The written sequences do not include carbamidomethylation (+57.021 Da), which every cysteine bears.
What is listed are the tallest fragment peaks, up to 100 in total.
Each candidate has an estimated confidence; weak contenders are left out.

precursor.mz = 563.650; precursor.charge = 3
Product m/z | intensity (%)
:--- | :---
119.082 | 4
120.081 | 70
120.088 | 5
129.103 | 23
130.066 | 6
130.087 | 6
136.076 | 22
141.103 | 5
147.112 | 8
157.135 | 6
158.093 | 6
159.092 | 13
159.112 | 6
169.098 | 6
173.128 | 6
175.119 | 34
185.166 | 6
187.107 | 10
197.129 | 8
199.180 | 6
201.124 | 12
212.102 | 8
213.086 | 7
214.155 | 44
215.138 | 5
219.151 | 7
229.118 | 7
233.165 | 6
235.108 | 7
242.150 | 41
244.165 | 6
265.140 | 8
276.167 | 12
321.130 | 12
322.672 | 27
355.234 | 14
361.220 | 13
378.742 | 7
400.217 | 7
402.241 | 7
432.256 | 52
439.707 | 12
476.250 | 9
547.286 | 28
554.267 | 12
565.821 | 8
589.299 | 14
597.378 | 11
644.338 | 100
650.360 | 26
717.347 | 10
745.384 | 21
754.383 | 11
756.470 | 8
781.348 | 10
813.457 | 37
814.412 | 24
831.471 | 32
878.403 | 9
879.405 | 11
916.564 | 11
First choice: IDRLVFSITPDASVR
Confidence: 99%
Formula: C75H125N21O23
Monoisotopic mass: 1687.9257 Da
Matched intensity: 52%
Cleavages seen: 9 of 14
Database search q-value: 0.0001
Residues whose order the peaks leave open: I1-D2, R3-V5, F6-S7, S13-V14
Peaks accounted for: 120.081 -> imm F | 158.093 -> y1-17 | 159.112 -> internal-SV-28 | 169.098 -> internal-SV-18 | 175.119 -> y1 | 187.107 -> internal-SV | 197.129 -> internal-IT-18 | 201.124 -> a2 | 213.086 -> internal-PD | 215.138 -> internal-IT | 229.118 -> b2 | 235.108 -> internal-FS | 265.140 -> y5-18^2 | 322.672 -> y6^2 | 361.220 -> y3 | 432.256 -> y4 | 547.286 -> y5 | 597.378 -> b5 | 644.338 -> y6 | 745.384 -> y7 | 813.457 -> b7-18 | 831.471 -> b7

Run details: Proteolytic enzyme: trypsin. The measurements used Q Exactive HF as the mass spectrometer and HCD for fragmentation.